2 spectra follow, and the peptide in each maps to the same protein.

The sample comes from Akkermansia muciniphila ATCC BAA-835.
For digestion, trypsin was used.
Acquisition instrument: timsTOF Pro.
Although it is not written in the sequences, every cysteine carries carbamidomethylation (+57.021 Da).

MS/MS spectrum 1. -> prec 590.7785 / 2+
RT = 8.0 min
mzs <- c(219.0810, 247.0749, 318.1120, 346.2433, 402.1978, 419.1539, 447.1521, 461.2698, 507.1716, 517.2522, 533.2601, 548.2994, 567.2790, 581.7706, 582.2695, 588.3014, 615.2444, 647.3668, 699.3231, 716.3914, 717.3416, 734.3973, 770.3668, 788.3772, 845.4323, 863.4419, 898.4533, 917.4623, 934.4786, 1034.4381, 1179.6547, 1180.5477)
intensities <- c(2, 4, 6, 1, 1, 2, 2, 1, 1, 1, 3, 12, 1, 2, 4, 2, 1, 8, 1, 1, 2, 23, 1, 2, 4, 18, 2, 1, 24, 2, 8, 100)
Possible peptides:
  DMAESVSDKAK, 0.99
Peaks accounted for:
346.2433  y3
461.2698  y4
548.2994  y5
647.3668  y6
734.3973  y7
863.4419  y8
934.4786  y9
533.2601  y10 2+
247.0749  b2
318.1120  b3
447.1521  b4
1034.4381  b10
716.3914  y7-H2O
845.4323  y8-H2O
917.4623  y9-NH3
615.2444  b6-H2O
219.0810  a2
419.1539  a4
581.7706  precursor-H2O 2+
582.2695  precursor-NH3 2+
1180.5477  precursor
402.1978  internal SDKA

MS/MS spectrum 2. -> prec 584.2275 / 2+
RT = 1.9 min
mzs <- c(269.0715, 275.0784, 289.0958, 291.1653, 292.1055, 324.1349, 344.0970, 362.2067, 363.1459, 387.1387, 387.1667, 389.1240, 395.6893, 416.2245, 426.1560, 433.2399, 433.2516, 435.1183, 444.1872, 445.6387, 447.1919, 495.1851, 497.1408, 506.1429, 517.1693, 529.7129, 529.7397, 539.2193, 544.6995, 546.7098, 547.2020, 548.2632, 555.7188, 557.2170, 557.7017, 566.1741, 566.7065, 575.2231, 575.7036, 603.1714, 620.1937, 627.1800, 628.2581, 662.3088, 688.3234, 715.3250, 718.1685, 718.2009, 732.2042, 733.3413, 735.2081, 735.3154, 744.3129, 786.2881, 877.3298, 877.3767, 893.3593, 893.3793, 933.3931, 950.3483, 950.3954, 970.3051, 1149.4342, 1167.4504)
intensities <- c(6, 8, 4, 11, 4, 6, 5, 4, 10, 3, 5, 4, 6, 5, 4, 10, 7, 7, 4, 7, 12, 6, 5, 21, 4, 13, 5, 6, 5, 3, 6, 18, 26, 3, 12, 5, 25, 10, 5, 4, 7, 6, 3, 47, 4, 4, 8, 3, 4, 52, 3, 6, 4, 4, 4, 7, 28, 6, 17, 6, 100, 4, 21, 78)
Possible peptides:
  GCGCANDAASGK, 0.99
Peaks accounted for:
291.1653  y3
362.2067  y4
433.2399  y5
548.2632  y6
662.3088  y7
733.3413  y8
893.3793  y9
447.1919  y9 2+
950.3954  y10
555.7188  y11 2+
275.0784  b3
435.1183  b4
506.1429  b5
620.1937  b6
735.2081  b7
715.3250  y8-H2O
546.7098  y11-H2O 2+
547.2020  y11-NH3 2+
603.1714  b6-NH3
718.2009  b7-NH3
575.2231  precursor-H2O 2+
1167.4504  precursor
289.0958  internal GCA

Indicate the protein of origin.
Uncharacterized protein (Amuc_0883, B2UQI1).

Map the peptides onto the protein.
GCGCANDAASGK (11-22), DMAESVSDKAK (43-53).

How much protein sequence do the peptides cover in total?
37%, that is 23 of 62 residues.